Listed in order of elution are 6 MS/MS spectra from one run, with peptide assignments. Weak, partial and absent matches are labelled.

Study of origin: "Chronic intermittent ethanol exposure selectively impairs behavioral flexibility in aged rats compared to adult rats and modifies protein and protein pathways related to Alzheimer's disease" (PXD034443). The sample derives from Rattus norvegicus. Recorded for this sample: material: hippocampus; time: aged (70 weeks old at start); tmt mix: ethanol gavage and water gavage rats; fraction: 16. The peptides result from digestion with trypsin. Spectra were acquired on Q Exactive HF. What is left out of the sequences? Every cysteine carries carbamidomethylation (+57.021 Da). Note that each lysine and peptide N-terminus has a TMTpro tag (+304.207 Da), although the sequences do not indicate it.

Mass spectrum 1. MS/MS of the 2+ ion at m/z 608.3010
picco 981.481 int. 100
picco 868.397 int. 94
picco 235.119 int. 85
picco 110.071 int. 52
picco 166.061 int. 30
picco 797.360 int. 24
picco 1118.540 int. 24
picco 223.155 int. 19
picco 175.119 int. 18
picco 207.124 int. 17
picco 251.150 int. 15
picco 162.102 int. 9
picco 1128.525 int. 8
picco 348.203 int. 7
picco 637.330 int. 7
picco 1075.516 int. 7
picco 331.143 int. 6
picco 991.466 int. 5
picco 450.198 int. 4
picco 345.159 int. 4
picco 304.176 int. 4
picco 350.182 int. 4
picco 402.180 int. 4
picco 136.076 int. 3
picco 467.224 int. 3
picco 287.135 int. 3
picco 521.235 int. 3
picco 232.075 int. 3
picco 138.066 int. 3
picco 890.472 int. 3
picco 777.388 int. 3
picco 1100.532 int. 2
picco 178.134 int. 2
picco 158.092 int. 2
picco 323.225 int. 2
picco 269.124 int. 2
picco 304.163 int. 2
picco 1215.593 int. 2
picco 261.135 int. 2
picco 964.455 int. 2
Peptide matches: unknown

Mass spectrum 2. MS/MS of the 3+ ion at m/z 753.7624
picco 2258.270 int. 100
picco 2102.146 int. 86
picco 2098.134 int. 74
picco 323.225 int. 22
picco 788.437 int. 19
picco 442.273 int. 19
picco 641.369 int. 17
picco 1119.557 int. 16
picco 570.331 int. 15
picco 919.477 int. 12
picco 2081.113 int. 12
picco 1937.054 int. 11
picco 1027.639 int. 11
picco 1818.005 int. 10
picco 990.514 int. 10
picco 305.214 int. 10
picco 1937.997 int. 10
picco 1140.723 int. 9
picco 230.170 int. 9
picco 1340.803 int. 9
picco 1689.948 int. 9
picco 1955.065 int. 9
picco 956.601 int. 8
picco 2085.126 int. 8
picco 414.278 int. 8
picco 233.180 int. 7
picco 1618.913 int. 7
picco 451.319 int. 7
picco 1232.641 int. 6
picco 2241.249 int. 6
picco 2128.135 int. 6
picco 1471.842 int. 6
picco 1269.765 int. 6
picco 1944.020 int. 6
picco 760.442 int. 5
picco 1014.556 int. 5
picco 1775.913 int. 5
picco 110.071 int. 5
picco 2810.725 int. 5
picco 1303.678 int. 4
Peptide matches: no peptide assigned

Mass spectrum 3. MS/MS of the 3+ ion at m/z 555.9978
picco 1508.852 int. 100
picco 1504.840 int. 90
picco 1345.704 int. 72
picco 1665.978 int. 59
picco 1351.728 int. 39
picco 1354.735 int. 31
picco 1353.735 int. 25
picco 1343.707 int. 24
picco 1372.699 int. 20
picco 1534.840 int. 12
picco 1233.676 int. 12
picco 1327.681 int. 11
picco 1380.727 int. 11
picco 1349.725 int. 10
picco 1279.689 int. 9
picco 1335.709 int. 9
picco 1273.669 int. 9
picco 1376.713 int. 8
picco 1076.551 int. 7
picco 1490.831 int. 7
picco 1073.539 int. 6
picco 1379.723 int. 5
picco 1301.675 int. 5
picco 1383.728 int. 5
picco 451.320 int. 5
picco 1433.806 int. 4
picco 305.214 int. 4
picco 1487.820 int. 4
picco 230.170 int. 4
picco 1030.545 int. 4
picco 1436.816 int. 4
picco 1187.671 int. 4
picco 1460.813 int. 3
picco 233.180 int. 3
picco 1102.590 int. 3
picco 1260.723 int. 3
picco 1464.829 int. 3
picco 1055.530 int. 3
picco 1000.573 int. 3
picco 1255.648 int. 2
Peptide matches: unknown

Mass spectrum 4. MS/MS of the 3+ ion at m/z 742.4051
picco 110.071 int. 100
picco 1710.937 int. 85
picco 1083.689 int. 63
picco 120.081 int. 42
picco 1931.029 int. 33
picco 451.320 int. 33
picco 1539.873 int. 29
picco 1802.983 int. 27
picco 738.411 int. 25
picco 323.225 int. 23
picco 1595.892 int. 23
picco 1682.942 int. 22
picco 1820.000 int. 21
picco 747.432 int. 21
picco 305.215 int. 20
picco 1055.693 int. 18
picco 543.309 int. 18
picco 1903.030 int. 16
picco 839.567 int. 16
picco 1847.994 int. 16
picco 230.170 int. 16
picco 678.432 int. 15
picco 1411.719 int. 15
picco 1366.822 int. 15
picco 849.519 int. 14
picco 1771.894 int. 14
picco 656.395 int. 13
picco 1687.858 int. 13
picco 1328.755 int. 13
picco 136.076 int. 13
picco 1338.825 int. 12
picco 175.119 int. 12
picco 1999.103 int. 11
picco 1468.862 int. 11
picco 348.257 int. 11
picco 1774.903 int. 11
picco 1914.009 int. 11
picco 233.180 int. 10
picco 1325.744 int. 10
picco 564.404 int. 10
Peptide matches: no confident match

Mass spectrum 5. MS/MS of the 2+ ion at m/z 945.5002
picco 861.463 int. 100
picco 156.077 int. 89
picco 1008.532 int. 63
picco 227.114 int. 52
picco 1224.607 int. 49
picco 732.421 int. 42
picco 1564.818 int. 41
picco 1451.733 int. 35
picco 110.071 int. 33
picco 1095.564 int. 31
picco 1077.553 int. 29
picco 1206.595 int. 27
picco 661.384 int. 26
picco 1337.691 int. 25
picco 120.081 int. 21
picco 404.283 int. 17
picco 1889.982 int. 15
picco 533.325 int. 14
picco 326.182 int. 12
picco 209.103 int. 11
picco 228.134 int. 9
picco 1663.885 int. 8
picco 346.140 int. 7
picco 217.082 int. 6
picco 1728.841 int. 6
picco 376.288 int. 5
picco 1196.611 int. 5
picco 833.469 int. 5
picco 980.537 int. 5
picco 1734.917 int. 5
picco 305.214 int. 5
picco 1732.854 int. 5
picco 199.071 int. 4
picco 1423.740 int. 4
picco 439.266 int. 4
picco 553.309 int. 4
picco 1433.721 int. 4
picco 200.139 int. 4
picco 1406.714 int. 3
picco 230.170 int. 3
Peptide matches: unknown

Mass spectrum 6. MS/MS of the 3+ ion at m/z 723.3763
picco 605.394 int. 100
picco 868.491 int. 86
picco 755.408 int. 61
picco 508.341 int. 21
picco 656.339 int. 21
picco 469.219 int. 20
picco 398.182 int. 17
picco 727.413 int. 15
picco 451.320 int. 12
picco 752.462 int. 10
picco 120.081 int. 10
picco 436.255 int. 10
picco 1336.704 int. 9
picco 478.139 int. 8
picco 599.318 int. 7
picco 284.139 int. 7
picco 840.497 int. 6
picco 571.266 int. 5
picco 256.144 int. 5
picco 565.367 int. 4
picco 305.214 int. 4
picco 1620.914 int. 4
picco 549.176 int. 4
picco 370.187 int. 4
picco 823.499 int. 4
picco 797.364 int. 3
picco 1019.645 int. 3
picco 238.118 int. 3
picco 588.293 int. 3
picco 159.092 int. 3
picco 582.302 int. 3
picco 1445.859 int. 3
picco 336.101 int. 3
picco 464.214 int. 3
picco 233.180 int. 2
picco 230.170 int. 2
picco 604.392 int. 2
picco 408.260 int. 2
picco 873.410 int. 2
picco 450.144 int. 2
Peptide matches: unknown